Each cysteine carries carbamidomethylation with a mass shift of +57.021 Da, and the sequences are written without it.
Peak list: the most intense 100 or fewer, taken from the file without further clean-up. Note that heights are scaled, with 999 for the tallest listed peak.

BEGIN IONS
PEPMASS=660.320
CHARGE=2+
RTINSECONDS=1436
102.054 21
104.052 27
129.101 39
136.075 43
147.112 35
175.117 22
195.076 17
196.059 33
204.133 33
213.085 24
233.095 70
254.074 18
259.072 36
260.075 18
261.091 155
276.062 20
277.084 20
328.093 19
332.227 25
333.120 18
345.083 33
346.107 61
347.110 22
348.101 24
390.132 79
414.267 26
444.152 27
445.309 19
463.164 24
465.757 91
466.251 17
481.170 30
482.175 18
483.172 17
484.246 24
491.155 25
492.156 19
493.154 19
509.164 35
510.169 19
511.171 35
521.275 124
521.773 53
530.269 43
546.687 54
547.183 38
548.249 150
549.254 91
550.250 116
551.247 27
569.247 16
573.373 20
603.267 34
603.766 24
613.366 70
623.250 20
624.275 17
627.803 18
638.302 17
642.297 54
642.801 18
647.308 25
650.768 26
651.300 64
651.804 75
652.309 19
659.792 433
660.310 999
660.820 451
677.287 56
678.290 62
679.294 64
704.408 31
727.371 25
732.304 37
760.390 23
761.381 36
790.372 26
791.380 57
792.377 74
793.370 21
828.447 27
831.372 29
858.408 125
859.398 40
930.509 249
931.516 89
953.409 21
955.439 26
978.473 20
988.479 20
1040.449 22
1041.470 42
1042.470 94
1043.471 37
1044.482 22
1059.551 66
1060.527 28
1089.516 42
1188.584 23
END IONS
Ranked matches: {"MEEPEMQLKGK": "99%"}
Modified residues: none
Calculated monoisotopic mass: 1318.6261 Da
Share of listed intensity explained: 26%
Backbone bonds with an ion: 9 of 10
Peak assignments:
102.054	imm. E
104.052	imm. M
129.101	y1-H2O
147.112	y1
204.133	y2
233.095	a2
261.091	b2
332.227	y3
390.132	b3
445.309	y4
465.757	y8++
521.275	y9-H2O++
521.773	y9-H2O++ iso1
530.269	y9++
550.250	b9-NH3++
573.373	y5
651.300	parent-H2O++
651.804	parent-NH3++
652.309	parent-NH3++ iso1
704.408	y6
930.509	y8
931.516	y8 iso1
1059.551	y9
1188.584	y10
Probably co-isolated: CATCSQPILDR [z=2] - y1 175.117, b3 333.120, b4 493.154, y5 613.366, y7 828.447, y8 988.479

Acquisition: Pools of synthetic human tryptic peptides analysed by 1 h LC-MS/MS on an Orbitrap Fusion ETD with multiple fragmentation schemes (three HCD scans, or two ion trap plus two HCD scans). Recorded for this sample: run type: standard. Spectra were acquired by HCD fragmentation. The sample consists of synthetic peptides.